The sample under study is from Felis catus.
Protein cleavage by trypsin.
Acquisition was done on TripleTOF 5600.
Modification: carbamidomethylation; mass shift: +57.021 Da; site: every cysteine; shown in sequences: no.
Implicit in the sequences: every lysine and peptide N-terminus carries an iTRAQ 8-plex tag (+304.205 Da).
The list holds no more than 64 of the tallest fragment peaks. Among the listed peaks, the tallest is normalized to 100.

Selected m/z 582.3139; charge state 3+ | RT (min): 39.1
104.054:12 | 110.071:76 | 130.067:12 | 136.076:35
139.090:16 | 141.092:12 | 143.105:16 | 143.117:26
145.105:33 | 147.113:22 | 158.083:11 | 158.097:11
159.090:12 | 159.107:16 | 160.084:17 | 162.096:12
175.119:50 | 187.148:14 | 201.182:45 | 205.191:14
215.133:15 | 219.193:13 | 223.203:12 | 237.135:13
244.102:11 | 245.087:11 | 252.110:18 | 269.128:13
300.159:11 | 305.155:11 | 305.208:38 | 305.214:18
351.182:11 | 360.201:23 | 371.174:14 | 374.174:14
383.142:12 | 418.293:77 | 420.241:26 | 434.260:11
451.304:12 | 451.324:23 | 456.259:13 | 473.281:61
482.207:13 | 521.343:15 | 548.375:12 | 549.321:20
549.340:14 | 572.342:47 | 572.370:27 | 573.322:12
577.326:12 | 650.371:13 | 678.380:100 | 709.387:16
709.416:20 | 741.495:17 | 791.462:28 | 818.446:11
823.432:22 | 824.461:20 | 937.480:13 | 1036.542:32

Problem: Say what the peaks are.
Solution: 175.119 -> y1, 360.201 -> y3, 473.281 -> y4, 572.342 -> y5, 709.416 -> y6, 418.293 -> b1, 549.340 -> b2, 678.380 -> b3, 791.462 -> b4, 1036.542 -> b6, 456.259 -> y4-17, 937.480 -> y8-17, 521.343 -> a2, 237.135 -> int(HV), 252.110 -> int(NH), 374.174 -> int(MEI), 104.054 -> M immonium, 110.071 -> H immonium, 305.214 -> intact tag

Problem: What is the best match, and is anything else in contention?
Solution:
  LMEIMNHVLGQR (90%)

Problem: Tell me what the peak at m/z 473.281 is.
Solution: m/z 473.281 is labelled y4, which refers to the last 4 residues (LGQR), charge 1+.